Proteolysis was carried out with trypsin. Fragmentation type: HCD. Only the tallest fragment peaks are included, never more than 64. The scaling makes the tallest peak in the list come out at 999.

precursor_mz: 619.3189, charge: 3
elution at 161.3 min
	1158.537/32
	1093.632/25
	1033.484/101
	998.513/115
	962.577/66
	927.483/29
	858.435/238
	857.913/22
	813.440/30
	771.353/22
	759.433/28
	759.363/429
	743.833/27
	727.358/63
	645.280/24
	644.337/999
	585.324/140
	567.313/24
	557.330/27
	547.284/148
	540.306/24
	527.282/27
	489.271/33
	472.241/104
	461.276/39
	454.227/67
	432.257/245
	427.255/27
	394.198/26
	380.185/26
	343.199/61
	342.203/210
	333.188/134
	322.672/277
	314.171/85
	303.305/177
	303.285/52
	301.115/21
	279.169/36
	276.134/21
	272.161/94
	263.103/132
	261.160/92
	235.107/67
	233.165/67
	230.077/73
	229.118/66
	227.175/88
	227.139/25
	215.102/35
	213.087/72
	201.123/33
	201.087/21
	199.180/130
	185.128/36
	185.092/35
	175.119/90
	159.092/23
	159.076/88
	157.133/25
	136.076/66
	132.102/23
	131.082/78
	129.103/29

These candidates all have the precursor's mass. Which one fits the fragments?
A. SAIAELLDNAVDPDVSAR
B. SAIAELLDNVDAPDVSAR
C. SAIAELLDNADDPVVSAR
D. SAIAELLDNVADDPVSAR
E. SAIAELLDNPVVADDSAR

The answer is SAIAELLDNAVDPDVSAR, option A.

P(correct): 99%
Annotation: a2 131.08, int. AI-CO 157.13, b2 159.08, y1 175.12, int. DP-CO 185.09, int. AI 185.13, int. LL-CO 199.18, int. AE 201.09, int. LD-CO 201.12, int. DP 213.09, int. VD 215.10, int. LL 227.18, int. LD 229.12, int. DN 230.08, b3 272.16, int. DNA 301.12, int. IAE 314.17, y6 2+ 322.67, y3 333.19, int. LLD 342.20, b4 343.20, y7 2+ 380.19, int. IAEL 427.26, y4 432.26, b5-H2O 454.23, b5 472.24, y5 547.28, a6 557.33, b6-H2O 567.31, b6 585.32, y6 644.34, y7 759.36, b8 813.44, y8 858.44, b9 927.48, b10 998.51, y11 1158.54